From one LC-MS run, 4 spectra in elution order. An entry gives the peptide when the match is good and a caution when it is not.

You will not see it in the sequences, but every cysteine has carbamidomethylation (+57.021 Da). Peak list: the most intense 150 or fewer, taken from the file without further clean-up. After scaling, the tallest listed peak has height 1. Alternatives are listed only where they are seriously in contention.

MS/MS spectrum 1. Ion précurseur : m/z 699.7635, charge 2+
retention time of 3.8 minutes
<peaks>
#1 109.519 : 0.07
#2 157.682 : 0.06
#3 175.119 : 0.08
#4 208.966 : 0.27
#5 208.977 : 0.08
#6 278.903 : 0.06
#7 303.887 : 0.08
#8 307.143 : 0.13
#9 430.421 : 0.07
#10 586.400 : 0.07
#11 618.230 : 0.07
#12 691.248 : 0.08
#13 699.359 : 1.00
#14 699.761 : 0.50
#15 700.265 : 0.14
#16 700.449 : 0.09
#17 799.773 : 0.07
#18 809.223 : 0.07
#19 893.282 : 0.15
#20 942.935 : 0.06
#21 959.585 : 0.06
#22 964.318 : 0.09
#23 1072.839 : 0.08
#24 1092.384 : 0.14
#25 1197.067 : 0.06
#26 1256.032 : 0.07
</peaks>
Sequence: GRECDCDAQCK
Chance of being right: 90%
Alternative assignments: none found
Modified residues: only the fixed ones; Elemental formula: C50H83N19O22S3; Monoisotopic mass: 1397.5122 Da; Matched intensity: 35%; Cleavages seen: 4 of 10; Source protein: Proteoglycan 4 (PRG4, Q92954); Residues: 81-91; Taxon: Homo sapiens
Matched peaks: 307.143 y2, 618.230 b5, 691.248 precursor-NH3²⁺, 699.761 precursor²⁺, 700.265 precursor²⁺ M+1, 893.282 b7, 964.318 b8, 1092.384 b9

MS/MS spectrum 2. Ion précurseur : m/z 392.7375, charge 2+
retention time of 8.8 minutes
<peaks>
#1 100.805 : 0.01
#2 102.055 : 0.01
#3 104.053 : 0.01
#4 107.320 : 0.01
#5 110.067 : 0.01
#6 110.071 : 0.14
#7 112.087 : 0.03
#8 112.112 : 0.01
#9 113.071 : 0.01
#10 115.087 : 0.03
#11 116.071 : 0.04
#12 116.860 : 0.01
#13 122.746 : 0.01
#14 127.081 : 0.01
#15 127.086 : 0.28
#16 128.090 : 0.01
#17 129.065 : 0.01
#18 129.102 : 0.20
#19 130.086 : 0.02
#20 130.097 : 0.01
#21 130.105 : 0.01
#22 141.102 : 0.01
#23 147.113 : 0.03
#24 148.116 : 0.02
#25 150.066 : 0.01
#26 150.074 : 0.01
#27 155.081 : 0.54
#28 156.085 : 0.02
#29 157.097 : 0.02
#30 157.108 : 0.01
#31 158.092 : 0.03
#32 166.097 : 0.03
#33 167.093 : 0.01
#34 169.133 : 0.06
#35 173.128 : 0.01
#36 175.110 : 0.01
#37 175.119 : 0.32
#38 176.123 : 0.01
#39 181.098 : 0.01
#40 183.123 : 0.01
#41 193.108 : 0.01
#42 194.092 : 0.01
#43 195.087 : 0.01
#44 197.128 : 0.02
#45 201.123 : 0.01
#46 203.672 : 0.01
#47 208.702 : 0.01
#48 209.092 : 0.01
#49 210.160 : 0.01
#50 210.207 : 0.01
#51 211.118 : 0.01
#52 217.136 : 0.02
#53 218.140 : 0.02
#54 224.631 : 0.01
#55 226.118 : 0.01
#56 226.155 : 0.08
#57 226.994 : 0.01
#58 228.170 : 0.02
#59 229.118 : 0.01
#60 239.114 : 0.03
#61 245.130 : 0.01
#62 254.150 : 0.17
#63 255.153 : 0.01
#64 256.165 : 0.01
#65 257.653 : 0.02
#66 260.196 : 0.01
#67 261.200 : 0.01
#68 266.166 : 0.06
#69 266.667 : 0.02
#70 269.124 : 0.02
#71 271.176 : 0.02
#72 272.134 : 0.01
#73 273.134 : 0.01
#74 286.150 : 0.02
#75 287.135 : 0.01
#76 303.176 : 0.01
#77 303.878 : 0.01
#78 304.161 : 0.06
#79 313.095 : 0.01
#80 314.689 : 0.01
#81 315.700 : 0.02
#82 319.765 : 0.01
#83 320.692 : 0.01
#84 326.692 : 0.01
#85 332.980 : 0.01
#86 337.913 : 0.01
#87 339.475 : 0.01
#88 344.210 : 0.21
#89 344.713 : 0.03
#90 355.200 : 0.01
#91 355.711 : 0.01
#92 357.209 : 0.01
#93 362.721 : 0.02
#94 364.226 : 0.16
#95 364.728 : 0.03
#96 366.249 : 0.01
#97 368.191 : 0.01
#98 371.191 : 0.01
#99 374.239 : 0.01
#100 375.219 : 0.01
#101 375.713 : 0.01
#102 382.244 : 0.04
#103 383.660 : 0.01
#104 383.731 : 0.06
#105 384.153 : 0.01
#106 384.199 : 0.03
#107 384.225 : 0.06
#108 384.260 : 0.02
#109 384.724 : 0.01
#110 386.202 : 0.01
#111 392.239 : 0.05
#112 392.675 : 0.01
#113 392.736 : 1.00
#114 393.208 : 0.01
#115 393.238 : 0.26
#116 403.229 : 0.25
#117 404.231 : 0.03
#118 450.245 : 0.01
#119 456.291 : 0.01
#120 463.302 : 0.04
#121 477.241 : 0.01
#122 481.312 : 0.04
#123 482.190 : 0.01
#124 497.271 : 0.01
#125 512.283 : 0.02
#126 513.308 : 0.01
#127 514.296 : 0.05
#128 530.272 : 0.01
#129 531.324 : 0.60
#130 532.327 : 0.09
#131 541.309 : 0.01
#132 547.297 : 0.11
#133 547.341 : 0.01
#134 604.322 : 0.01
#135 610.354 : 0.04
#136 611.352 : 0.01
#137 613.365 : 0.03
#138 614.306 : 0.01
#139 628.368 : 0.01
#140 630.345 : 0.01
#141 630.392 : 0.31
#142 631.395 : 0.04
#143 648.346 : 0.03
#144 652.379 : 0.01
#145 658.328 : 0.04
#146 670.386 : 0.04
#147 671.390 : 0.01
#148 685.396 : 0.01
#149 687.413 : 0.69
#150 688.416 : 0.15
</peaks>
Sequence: GVPKVER
Chance of being right: 35%
Alternative assignments: GVPVKER (10%)
The peaks leave doubt about the order of one residue pair.
Matched peaks, taking the likeliest candidate: 102.055 E immonium, 112.087 R-NH3 immonium, 129.102 a2, 130.105 a2 M+1, 157.097 b2, 157.108 y1-H2O, 158.092 y1-NH3, 169.133 internal VP-CO, 175.119 y1, 176.123 y1 M+1, 197.128 internal VP, 201.123 internal VE-CO, 226.155 a3, 228.170 internal KV, 229.118 internal VE, 254.150 b3, 255.153 b3 M+1, 257.653 y4-NH3²⁺, 266.166 y4²⁺, 266.667 y4²⁺ M+1, 286.150 y2-H2O, 287.135 y2-NH3, 304.161 y2, 314.689 y5²⁺, 355.711 y6-NH3²⁺, 357.209 internal KVE, 364.226 y6²⁺, 364.728 y6²⁺ M+1, 382.244 b4, 383.731 precursor-H2O²⁺, 384.225 precursor-NH3²⁺, 384.724 precursor-NH3²⁺ M+1, 386.202 y3-NH3, 392.736 precursor²⁺, 393.238 precursor²⁺ M+1, 403.229 y3, 404.231 y3 M+1, 463.302 b5-H2O, 481.312 b5, 513.308 y4-H2O, 514.296 y4-NH3, 531.324 y4, 532.327 y4 M+1, 610.354 b6, 611.352 b6 M+1

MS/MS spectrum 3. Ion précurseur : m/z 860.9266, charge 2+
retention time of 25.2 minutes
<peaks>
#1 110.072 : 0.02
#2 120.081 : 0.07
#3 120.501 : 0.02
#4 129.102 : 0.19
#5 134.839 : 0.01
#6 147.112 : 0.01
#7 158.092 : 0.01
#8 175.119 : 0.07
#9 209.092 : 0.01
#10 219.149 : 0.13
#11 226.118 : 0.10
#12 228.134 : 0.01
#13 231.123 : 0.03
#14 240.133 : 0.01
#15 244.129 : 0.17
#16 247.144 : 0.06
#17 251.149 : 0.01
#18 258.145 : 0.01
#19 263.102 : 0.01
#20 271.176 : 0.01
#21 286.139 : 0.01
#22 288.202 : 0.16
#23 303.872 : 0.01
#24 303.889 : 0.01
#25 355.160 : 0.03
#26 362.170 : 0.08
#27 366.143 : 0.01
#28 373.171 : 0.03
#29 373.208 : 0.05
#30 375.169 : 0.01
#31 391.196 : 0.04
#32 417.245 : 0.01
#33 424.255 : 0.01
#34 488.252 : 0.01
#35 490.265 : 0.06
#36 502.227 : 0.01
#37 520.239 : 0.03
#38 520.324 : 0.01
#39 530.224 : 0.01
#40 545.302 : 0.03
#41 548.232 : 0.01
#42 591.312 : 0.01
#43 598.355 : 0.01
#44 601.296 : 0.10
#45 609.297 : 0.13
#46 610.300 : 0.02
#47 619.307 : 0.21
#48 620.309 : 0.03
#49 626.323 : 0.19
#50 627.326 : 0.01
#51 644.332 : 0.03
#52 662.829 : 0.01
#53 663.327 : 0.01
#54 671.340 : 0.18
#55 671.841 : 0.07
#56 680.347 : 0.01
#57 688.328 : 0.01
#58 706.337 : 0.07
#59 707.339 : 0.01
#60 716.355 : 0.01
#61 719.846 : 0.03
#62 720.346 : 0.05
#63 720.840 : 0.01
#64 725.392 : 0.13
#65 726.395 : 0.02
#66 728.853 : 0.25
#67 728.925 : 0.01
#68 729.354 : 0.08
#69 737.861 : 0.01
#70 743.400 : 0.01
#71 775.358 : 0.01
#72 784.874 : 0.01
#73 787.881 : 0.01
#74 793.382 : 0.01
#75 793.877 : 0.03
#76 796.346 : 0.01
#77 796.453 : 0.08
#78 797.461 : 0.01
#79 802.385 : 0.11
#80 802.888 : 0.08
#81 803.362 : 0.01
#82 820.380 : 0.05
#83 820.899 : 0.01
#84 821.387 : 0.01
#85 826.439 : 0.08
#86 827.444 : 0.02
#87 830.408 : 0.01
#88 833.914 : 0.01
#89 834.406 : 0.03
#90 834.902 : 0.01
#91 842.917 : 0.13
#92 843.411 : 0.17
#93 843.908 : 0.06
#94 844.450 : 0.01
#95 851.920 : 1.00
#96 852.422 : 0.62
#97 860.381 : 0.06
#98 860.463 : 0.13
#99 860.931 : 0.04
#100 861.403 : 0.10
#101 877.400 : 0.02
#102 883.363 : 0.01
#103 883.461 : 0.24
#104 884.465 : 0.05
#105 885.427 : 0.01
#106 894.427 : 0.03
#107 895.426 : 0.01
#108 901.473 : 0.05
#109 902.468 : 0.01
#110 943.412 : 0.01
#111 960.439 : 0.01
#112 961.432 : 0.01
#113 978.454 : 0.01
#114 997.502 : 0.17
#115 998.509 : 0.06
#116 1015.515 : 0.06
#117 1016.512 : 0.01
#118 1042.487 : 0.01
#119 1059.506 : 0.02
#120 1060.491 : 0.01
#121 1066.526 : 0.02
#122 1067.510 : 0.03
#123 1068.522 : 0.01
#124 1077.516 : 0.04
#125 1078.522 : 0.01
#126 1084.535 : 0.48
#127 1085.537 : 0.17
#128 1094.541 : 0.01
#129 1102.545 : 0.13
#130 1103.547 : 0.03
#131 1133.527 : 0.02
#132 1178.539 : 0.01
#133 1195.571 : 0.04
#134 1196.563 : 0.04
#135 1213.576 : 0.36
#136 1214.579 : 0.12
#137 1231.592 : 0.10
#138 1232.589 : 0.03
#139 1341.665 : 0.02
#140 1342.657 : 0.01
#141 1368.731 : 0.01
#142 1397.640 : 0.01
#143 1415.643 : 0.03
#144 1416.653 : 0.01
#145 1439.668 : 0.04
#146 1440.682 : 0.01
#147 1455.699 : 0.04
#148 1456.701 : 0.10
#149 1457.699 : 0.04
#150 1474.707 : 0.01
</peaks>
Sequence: unknown

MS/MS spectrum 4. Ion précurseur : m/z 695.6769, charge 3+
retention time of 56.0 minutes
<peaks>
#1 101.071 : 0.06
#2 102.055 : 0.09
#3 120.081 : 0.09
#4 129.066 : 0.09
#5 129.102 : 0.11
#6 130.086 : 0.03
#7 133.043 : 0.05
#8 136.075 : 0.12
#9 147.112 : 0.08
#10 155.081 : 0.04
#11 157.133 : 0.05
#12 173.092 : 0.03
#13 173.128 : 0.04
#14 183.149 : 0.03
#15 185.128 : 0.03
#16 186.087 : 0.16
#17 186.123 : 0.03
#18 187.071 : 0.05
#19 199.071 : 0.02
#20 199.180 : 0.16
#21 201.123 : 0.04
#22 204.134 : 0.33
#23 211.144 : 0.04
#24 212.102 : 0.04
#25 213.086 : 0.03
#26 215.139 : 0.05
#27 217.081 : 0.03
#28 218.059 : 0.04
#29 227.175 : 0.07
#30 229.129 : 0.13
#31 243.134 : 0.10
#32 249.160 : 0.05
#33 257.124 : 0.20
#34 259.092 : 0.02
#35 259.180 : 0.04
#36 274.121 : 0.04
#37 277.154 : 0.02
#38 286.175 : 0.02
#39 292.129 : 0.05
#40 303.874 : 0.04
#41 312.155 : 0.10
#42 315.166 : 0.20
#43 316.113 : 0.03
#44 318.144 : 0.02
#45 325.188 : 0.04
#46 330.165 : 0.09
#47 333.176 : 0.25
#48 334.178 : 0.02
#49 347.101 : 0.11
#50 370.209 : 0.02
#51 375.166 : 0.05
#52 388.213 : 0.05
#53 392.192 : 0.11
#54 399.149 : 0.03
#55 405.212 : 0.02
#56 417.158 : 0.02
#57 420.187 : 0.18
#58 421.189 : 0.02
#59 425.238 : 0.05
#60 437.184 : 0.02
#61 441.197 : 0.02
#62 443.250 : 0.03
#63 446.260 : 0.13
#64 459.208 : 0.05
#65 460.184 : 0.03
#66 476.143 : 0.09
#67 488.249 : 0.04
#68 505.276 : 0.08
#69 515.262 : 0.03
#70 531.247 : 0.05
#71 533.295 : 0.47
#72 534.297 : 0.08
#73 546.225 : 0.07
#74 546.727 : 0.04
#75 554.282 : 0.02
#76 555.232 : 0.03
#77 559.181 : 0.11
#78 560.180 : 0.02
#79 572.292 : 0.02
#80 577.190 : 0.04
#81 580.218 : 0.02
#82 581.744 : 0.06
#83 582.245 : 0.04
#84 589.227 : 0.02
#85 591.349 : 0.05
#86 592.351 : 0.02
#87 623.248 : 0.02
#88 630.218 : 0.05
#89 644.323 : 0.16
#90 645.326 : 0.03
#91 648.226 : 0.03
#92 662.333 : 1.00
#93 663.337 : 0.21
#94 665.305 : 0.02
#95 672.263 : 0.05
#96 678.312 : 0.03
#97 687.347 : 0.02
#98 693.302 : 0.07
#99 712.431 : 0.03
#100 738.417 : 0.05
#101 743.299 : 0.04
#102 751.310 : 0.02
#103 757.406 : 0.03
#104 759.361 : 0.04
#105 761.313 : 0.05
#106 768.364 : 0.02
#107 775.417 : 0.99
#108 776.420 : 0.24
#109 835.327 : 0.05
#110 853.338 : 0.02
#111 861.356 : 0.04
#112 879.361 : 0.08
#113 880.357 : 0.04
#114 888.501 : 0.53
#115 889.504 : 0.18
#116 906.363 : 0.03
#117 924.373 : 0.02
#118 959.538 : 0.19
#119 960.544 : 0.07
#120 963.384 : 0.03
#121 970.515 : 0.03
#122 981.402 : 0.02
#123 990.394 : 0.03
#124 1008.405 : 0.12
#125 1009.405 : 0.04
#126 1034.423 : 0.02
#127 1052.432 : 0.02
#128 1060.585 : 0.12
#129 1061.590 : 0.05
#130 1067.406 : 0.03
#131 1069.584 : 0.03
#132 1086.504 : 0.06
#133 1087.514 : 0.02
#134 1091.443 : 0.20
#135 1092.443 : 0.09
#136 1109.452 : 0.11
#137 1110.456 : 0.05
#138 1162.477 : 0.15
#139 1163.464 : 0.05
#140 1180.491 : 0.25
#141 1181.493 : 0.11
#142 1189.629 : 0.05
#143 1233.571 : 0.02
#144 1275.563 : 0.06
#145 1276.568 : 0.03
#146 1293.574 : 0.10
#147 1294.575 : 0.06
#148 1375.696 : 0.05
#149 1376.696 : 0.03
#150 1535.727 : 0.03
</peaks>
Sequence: none found

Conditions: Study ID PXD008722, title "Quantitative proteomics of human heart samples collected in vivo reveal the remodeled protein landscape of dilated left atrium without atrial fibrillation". Taxonomy: Homo sapiens. Conditions of this sample: material: right atrium biopsy; clinical group: mitral valve regurgitation; fraction: 2. Proteins were cut into peptides with trypsin. Data were collected with HCD fragmentation on Q Exactive.